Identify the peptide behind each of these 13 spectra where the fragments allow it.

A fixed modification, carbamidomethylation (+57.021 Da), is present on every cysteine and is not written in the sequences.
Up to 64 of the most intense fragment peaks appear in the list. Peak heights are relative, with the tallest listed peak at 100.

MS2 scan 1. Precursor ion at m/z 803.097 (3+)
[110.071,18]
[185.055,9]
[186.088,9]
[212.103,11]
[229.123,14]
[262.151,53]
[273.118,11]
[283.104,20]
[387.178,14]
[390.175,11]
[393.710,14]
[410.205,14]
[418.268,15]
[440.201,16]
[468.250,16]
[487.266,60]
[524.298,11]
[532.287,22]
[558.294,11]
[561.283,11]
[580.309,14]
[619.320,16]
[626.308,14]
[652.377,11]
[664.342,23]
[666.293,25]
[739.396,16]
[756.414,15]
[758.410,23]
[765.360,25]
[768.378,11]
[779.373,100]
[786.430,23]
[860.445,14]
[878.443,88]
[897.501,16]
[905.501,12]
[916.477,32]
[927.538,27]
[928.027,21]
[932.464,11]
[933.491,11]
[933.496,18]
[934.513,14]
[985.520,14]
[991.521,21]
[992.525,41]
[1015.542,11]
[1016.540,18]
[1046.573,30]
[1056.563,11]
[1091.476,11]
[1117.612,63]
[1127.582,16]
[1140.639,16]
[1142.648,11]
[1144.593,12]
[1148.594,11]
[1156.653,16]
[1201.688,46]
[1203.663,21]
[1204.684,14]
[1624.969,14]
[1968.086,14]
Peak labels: 487.266 [y4] | 558.294 [y5 +A] | 916.477 [y8 +NPF] | 1015.542 [y9 +V] | 786.430 [b7] | 393.710 [b7²⁺] | 933.496 [b8 +F] | 1046.573 [b9 +I] | 1117.612 [b10 +A] | 992.525 [y17-NH3²⁺] | 905.501 [a8] | 110.071 [Imm-H]
Putative peptide: HGLVHELFIAFQVNPFAPGWK [90%]
Chemical formula: C118H167N29O26
Calculated mass: 2406.2637 Da
Organism: Sus scrofa

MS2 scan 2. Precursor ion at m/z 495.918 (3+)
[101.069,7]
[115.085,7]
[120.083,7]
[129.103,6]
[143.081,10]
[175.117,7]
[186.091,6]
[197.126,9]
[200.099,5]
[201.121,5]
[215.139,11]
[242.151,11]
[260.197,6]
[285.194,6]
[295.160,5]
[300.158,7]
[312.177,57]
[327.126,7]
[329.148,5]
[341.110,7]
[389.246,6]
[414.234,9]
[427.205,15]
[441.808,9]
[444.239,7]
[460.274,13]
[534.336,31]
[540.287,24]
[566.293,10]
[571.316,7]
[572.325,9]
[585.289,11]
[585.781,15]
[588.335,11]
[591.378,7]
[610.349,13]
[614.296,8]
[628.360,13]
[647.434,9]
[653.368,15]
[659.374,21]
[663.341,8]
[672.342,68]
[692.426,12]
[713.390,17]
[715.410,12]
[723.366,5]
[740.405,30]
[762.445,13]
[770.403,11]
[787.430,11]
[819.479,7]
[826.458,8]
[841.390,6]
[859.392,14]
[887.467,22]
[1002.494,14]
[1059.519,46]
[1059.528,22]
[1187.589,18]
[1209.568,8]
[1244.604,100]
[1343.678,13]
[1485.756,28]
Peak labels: 175.117 [y1 +R] | 312.177 [y2 +H] | 427.205 [y3 +D] | 540.287 [y4 +L] | 653.368 [y5 +L] | 740.405 [y6 +S] | 887.467 [y7 +F] | 444.239 [y7²⁺] | 1002.494 [y8 +D] | 1059.519 [y9 +G] | 1187.589 [y10 +Q] | 1244.604 [y11 +G] | 1343.678 [y12 +V] | 672.342 [y12²⁺] | 143.081 [b2 +AA] | 242.151 [b3 +V] | 1059.528 [b11] | 723.366 [y6-NH3] | 585.289 [y10-H2O²⁺] | 585.781 [y10-NH3²⁺] | 614.296 [y11-NH3²⁺] | 663.341 [y12-H2O²⁺] | 115.085 [a2] | 101.069 [Imm-Q] | 120.083 [Imm-F]
Putative peptide: AAVGQGDFSLLDHR [99%]
Chemical formula: C64H100N20O21
Calculated mass: 1484.7372 Da

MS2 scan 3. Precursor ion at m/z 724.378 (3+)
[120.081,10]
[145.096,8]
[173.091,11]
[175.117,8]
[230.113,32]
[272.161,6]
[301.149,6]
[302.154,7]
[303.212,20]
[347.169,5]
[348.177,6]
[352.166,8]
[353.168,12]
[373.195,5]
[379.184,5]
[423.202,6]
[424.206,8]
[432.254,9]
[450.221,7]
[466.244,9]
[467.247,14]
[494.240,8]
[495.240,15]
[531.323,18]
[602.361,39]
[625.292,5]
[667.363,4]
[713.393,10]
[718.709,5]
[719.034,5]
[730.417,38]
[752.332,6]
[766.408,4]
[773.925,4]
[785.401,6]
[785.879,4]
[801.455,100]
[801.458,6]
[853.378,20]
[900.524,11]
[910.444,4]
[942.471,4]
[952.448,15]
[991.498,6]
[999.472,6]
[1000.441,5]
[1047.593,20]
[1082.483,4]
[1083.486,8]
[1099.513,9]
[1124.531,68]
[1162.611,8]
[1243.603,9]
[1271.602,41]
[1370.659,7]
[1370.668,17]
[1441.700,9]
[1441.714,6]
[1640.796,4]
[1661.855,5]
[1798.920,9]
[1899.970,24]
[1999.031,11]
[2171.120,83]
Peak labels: 175.117 [y1 +R] | 303.212 [y2 +K] | 432.254 [y3 +E] | 531.323 [y4 +V] | 602.361 [y5 +A] | 730.417 [y6 +Q] | 801.458 [y7 +A] | 900.524 [y8 +V] | 1047.593 [y9 +F] | 1162.611 [y10 +D] | 773.925 [y13²⁺ +REV] | 1661.855 [y14 +D] | 1798.920 [y15 +H] | 1899.970 [y16 +T] | 1999.031 [y17 +V] | 173.091 [b2 +TA] | 272.161 [b3 +V] | 625.292 [b6 +THD] | 910.444 [b8 +RE] | 1124.531 [b10 +VD] | 1271.602 [b11 +F] | 1370.668 [b12 +V] | 1441.714 [b13 +A] | 1640.796 [b15 +QA] | 713.393 [y6-NH3] | 991.498 [b9-H2O] | 145.096 [a2] | 1243.603 [a11] | 718.709 [precursor-NH3³⁺] | 2171.120 [precursor] | 120.081 [Imm-F]
Putative peptide: TAVTHDREVDFVAQAVEKR [99%]
Chemical formula: C93H151N29O31
Calculated mass: 2170.1131 Da

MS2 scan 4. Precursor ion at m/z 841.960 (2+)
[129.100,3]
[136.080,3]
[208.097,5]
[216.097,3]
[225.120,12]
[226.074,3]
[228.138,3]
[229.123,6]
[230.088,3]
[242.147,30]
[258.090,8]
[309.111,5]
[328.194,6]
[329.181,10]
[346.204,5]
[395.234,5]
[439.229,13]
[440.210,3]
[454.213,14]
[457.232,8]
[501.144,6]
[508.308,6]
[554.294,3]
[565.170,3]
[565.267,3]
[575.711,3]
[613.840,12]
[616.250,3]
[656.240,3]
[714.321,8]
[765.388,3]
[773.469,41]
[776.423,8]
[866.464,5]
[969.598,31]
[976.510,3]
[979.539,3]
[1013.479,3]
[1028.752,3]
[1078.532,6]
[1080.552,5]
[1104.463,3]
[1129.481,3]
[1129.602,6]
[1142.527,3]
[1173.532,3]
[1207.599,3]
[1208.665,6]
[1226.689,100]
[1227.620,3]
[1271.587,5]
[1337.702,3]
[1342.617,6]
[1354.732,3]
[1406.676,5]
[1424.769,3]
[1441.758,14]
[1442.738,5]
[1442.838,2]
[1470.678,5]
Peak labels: 773.469 [y7] | 969.598 [y9 +PV] | 1129.602 [y10 +C] | 1226.689 [y11 +P] | 613.840 [y11²⁺] | 1354.732 [y12 +Q] | 1441.758 [y13 +S] | 242.147 [b2 +IQ] | 329.181 [b3 +S] | 457.232 [b4 +Q] | 554.294 [b5 +P] | 714.321 [b6 +C] | 1208.665 [y11-H2O] | 1337.702 [y12-NH3] | 1424.769 [y13-NH3] | 776.423 [y14-H2O²⁺] | 225.120 [b2-NH3] | 439.229 [b4-H2O] | 440.210 [b4-NH3] | 216.097 [internal QS] | 258.090 [internal PC] | 508.308 [internal PVPTI]
Putative peptide: IQSQPCPVPTITITK [90%]
Chemical formula: C74H127N19O23S
Calculated mass: 1681.9073 Da

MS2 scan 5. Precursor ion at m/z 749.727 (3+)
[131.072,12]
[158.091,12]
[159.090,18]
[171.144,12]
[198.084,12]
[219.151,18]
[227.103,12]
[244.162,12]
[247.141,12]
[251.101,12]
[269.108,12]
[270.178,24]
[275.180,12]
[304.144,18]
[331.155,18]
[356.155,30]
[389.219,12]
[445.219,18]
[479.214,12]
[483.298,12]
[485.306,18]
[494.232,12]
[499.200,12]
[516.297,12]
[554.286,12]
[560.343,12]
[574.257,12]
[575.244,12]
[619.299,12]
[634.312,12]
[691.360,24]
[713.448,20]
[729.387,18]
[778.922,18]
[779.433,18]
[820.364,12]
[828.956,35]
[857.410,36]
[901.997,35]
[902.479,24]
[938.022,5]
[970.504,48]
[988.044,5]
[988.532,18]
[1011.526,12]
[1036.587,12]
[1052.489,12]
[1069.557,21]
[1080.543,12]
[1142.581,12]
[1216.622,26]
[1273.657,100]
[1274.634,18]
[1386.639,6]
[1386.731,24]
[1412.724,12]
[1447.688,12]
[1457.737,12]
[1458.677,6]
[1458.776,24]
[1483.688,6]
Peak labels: 857.410 [y7] | 970.504 [y8 +L] | 1069.557 [y9 +V] | 1216.622 [y10 +F] | 1273.657 [y11 +G] | 1386.731 [y12 +L] | 729.387 [y13²⁺ +A] | 778.922 [y14²⁺ +V] | 901.997 [y16²⁺ +FV] | 988.044 [y18²⁺ +TA] | 158.091 [y1-NH3] | 356.155 [b4-H2O] | 574.257 [b6-H2O] | 575.244 [b6-NH3] | 389.219 [internal ALGF]
Putative peptide: GTNTAFVVALGFVLINHGTCR [99%]
Chemical formula: C100H159N29O28S
Calculated mass: 2246.1630 Da

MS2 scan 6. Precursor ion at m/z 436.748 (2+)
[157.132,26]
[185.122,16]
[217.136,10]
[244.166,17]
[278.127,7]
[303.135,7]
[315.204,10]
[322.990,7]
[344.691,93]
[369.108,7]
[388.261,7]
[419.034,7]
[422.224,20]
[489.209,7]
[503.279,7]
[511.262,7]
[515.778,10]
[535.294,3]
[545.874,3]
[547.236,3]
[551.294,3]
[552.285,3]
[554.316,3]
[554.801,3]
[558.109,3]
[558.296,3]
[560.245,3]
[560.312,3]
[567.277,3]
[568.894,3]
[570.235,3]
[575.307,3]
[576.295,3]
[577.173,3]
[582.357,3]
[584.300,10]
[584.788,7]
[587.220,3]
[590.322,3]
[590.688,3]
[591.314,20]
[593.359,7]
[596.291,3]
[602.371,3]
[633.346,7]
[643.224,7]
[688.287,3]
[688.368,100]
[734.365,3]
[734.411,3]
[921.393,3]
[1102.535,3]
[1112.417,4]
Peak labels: 244.166 [y2 +PK] | 315.204 [y3 +A] | 591.314 [y5 +FE] | 688.368 [y6 +P] | 344.691 [y6²⁺] | 558.296 [b5] | 157.132 [a2]
Putative peptide: ALPFEAPK [95%]
Chemical formula: C42H65N9O11
Calculated mass: 871.4804 Da

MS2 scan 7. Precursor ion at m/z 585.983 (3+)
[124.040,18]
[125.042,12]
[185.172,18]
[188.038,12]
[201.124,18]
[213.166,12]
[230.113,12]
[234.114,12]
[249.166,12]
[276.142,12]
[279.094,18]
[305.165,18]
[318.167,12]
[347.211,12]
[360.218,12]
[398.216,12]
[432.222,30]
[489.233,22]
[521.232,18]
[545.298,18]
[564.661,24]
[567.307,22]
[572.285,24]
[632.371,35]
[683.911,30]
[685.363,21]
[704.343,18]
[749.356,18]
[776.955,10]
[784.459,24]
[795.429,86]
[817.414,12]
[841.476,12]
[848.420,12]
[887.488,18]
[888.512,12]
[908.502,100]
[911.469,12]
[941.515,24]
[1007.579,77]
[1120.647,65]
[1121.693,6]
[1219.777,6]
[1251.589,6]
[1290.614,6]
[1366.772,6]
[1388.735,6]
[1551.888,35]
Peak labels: 632.371 [y5] | 795.429 [y6 +Y] | 398.216 [y6²⁺] | 908.502 [y7 +L] | 1007.579 [y8 +V] | 1120.647 [y9 +L] | 1366.772 [y11 +FV] | 683.911 [y11²⁺] | 1551.888 [y14 +GGA] | 749.356 [b8] | 848.420 [b9 +V] | 572.285 [b7-CH4SO] | 685.363 [b8-CH4SO]
Putative peptide: GM[Oxidation]GGAFVLVLYDELKK [45%]; else GM[Oxidation]GGAFVLVLYDEIKK [45%]
Mass alone cannot separate the I and L versions.

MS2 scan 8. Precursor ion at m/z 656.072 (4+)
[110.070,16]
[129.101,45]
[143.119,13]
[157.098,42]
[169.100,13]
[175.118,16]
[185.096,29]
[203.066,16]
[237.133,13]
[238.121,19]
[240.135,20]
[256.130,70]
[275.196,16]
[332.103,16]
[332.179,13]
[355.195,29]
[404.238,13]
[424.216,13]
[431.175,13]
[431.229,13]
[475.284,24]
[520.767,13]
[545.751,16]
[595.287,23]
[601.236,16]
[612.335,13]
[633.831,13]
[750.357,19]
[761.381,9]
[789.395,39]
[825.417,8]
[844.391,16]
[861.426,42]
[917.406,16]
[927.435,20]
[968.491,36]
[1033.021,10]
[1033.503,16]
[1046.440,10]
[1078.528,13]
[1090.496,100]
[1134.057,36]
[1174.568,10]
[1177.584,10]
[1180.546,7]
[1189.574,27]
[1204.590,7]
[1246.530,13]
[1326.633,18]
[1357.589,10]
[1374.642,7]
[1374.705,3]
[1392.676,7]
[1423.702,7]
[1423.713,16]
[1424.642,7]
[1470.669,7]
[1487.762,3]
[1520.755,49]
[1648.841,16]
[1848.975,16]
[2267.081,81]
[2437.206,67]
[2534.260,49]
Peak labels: 475.284 [y4] | 861.426 [y7 +QEE] | 1090.496 [y10 +GGD] | 545.751 [y10²⁺] | 1189.574 [y11 +V] | 595.287 [y11²⁺] | 1326.633 [y12 +H] | 1423.702 [y13 +P] | 1520.755 [y14 +P] | 1648.841 [y15 +K] | 1848.975 [y17 +SL] | 968.491 [y18²⁺ +S] | 1033.021 [y19²⁺ +E] | 2267.081 [y21 +SD] | 1134.057 [y21²⁺] | 789.395 [y22³⁺ +V] | 2437.206 [y23 +A] | 2534.260 [y24 +P] | 185.096 [b2 +SP] | 256.130 [b3 +A] | 355.195 [b4 +V] | 129.101 [y1-H2O] | 844.391 [y7-NH3] | 1174.568 [y22-H2O²⁺] | 238.121 [b3-H2O] | 424.216 [b5-H2O] | 157.098 [a2] | 203.066 [internal SD] | 110.070 [Imm-H]
Putative peptide: SPAVSDESSLKPPHVGGDQEEAEKK [99%]
Chemical formula: C110H177N31O43
Calculated mass: 2620.2617 Da

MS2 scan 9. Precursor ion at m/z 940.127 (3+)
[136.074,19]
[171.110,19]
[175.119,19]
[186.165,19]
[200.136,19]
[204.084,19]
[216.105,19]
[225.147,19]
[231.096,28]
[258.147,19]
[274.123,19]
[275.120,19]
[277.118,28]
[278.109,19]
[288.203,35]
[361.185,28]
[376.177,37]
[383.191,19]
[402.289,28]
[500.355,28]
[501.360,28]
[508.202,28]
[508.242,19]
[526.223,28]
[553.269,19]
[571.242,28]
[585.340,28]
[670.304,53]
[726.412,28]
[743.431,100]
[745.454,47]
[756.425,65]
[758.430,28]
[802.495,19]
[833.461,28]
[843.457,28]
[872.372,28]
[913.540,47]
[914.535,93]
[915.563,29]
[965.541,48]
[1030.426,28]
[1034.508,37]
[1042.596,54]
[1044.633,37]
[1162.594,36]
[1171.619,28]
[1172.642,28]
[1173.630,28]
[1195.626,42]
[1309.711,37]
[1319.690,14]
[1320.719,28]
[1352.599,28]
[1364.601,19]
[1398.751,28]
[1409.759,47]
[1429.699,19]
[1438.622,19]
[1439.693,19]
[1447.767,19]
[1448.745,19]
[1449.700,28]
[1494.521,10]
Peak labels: 175.119 [y1 +R] | 288.203 [y2 +L] | 500.355 [y4 +VI] | 743.431 [y6 +QD] | 913.540 [y8 +GI] | 1042.596 [y9 +E] | 1171.619 [y10 +E] | 1447.767 [y12 +EF] | 726.412 [y6-NH3]
Putative peptide: IVPFHSGGSCVTEEFEEGIQDVILR [90%]
Chemical formula: C124H192N32O41S
Calculated mass: 2817.3643 Da

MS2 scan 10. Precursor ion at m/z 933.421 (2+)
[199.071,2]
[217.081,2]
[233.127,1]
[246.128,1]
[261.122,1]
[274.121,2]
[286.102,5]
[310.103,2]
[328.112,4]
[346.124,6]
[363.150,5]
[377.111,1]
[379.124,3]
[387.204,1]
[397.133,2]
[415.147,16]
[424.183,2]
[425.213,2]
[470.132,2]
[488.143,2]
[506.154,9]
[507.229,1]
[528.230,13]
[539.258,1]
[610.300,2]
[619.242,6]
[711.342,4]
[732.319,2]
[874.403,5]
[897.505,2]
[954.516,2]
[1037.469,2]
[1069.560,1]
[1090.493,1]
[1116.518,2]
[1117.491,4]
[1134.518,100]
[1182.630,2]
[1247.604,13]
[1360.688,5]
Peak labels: 425.213 [y3 +SYR] | 539.258 [y4 +N] | 610.300 [y5 +A] | 711.342 [y6 +T] | 874.403 [y7 +Y] | 1037.469 [y8 +Y] | 1134.518 [y9 +P] | 1247.604 [y10 +L] | 1360.688 [y11 +L] | 217.081 [b2 +[Acetyl]-SS] | 346.124 [b3 +E] | 506.154 [b4 +C] | 619.242 [b5 +L] | 732.319 [b6 +L] | 1116.518 [y9-H2O] | 1117.491 [y9-NH3] | 199.071 [b2-H2O] | 328.112 [b3-H2O] | 488.143 [b4-H2O] | 233.127 [internal PY-CO] | 246.128 [internal CL-CO] | 261.122 [internal PY] | 274.121 [internal CL] | 377.111 [internal SEC] | 387.204 [internal CLL] | 424.183 [internal PYY]
Putative peptide: [Acetyl]-SSECLLPYYTANSYR [99%]
Chemical formula: C82H120N20O28S
Calculated mass: 1864.8302 Da

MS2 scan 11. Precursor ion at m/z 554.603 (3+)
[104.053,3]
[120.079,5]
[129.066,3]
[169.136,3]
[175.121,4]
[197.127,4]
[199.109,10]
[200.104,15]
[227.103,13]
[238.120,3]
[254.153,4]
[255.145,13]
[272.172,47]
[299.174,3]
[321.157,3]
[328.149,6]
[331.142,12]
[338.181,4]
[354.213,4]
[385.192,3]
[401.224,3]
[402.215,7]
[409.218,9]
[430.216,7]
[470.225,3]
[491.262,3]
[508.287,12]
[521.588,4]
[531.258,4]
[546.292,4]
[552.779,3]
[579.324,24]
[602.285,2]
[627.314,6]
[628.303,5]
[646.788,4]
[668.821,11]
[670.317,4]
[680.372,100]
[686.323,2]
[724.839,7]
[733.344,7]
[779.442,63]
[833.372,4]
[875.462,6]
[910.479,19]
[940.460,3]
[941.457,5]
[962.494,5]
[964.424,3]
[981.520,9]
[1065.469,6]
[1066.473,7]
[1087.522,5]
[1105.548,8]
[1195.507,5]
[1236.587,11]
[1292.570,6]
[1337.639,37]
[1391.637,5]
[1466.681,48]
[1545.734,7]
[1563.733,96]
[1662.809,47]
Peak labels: 175.121 [y1 +R] | 272.172 [y2 +P] | 627.314 [y5 +PEE] | 552.779 [y9²⁺] | 668.821 [y11²⁺ +TM] | 733.344 [y12²⁺ +E] | 197.127 [b2 +VP] | 255.145 [y2-NH3] | 940.460 [y8-NH3] | 1087.522 [y9-NH3] | 724.839 [y12-NH3²⁺] | 169.136 [a2] | 104.053 [Imm-M] | 120.079 [Imm-F]
Putative peptide: VPETMFSSRPEEPR [90%]
Chemical formula: C71H112N20O24S
Calculated mass: 1660.7879 Da

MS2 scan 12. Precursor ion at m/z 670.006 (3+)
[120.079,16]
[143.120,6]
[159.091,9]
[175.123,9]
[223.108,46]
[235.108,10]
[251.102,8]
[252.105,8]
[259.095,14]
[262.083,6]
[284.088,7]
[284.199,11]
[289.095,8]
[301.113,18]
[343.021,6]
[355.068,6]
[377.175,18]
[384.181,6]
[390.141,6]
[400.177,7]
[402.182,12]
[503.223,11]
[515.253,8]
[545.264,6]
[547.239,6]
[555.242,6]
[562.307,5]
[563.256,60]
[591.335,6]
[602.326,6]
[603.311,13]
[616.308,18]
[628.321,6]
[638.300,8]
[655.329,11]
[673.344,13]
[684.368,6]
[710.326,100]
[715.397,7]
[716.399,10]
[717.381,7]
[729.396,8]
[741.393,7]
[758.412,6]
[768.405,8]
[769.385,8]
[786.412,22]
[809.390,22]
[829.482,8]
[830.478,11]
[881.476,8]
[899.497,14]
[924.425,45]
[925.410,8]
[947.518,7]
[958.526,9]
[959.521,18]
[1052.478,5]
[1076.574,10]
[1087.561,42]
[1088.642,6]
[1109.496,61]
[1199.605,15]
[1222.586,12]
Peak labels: 377.175 [y3 +SDR] | 563.256 [y4 +W] | 710.326 [y5 +F] | 809.390 [y6 +V] | 924.425 [y7 +D] | 1052.478 [y8 +Q] | 1109.496 [y9 +G] | 1222.586 [y10 +I] | 284.199 [b3 +GIL] | 673.344 [b6 +TCQ] | 786.412 [b7 +L] | 899.497 [b8 +I] | 1199.605 [b11 +GQD] | 655.329 [b6-H2O] | 768.405 [b7-H2O] | 769.385 [b7-NH3] | 881.476 [b8-H2O] | 143.120 [a2] | 262.083 [internal TC] | 289.095 [internal CQ] | 301.113 [internal GQD] | 390.141 [internal TCQ] | 402.182 [internal CQL] | 503.223 [internal LTCQ] | 120.079 [Imm-F] | 159.091 [Imm-W]
Putative peptide: GILTCQLIGQDVFWSDR [99%]
Chemical formula: C89H138N24O27S
Calculated mass: 2006.9884 Da

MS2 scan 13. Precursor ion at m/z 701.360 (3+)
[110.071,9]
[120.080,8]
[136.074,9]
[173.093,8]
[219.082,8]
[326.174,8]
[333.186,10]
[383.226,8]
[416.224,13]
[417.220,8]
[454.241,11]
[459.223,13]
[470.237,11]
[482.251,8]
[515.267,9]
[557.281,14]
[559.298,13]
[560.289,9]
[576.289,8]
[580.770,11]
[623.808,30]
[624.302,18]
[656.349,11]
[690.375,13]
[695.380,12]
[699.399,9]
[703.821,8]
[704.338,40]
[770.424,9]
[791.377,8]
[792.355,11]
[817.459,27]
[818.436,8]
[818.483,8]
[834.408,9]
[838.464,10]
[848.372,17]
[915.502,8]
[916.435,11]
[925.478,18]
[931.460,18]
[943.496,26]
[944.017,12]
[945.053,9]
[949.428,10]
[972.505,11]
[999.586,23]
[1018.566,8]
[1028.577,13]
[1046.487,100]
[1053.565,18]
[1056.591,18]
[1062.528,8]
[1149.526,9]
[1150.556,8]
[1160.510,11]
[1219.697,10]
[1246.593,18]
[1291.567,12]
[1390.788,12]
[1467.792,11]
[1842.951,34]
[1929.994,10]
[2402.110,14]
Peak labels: 416.224 [y4] | 791.377 [y7 +PYD] | 949.428 [y9 +TG] | 1046.487 [y10 +P] | 1246.593 [y12 +SL] | 623.808 [y12²⁺] | 559.298 [b5] | 656.349 [b6 +P] | 943.496 [b9 +LSS] | 1056.591 [b10 +L] | 916.435 [y18-NH3²⁺] | 838.464 [b8-H2O] | 925.478 [b9-H2O] | 915.502 [a9] | 120.080 [Imm-F] | 136.074 [Imm-Y]
Putative peptide: RPSAFPLSSLPTGPYDSPGR [90%]
Chemical formula: C94H144N26O29
Calculated mass: 2101.0593 Da
Organism: Sus scrofa

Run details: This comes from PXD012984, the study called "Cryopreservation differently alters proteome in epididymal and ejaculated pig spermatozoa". Taxon: Sus scrofa domesticus. The study compares the proteome of fresh and frozen-thawed boar spermatozoa taken from the cauda epididymis and from the ejaculate of the same boars, which differ in how well they survive freezing. Four sperm sources (fresh and frozen-thawed, epididymal and ejaculated) were quantified by SWATH with three technical replicates each. Conditions of this sample: material: spermatozoa. Proteins were proteolysed with trypsin. Measurements were performed with TripleTOF 5600 as the instrument.